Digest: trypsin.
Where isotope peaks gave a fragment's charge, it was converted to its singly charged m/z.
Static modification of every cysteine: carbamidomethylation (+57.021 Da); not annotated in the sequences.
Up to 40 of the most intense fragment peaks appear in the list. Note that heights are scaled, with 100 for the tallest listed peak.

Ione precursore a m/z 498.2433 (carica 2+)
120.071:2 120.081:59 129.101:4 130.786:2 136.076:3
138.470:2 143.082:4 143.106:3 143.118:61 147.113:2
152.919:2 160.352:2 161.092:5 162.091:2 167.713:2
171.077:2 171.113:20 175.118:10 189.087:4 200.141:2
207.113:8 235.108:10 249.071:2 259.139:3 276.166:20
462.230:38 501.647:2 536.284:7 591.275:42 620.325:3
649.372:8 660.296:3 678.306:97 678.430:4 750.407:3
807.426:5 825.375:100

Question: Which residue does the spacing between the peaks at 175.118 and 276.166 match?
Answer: A residue mass of 101.048, that of threonine (T), matches the observed gap of 101.048.

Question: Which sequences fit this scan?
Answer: GIFSEGETR
Probability correct: 0.99

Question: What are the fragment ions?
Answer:
* 175.118 = y1
* 276.166 = y2
* 462.230 = y4
* 678.306 = y6
* 825.375 = y7
* 171.113 = b2
* 591.275 = b6
* 259.139 = y2-NH3
* 660.296 = y6-H2O
* 143.118 = a2
* 207.113 = internal FS-CO
* 235.108 = internal FS
* 120.081 = imm F

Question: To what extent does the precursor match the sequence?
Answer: The calculated value is m/z 498.2433, and the resulting error is +0.1 ppm.

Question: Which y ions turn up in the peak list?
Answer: y1, y2, y4, y6 and y7.